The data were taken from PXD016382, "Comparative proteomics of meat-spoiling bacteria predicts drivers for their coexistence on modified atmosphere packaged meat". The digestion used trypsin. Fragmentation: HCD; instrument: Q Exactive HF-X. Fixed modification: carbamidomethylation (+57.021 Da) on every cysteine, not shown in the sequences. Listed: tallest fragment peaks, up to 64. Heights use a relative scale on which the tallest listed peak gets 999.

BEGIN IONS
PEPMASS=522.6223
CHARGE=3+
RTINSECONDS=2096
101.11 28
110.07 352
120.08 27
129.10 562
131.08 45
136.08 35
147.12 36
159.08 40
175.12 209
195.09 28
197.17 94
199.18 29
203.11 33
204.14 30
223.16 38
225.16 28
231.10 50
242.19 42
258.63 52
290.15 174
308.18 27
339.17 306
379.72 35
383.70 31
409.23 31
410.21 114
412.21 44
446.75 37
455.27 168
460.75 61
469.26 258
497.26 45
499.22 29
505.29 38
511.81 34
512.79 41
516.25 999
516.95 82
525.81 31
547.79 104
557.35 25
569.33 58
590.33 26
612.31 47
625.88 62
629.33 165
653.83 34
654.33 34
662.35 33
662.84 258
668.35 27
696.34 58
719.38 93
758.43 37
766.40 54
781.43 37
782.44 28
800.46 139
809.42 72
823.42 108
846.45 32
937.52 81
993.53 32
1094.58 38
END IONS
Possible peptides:
  KITETGLGHIPEDR [0.99]
Mods: none; Chemical formula: C67H112N20O23; Theoretical neutral mass: 1564.8209 Da; Error: +15.4 ppm; Backbone bonds with an ion: 11 of 13; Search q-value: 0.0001
Peak assignments:
175.12	y1
290.15	y2
516.25	y4
258.63	y4^2
629.33	y5
766.40	y6
383.70	y6^2
823.42	y7
412.21	y7^2
993.53	y9
497.26	y9^2
1094.58	y10
547.79	y10^2
612.31	y11^2
662.84	y12^2
719.38	y13^2
242.19	b2
800.46	b8
937.52	b9
469.26	b9^2
525.81	b10^2
499.22	y4-NH3
653.83	y12-H2O^2
654.33	y12-NH3^2
225.16	b2-NH3
782.44	b8-H2O
460.75	b9-NH3^2
101.11	a1
516.95	p-NH3^3
131.08	internal-TG-CO
159.08	internal-TG
195.09	internal-GH
203.11	internal-TE-CO
231.10	internal-TE
308.18	internal-LGH
110.07	imm H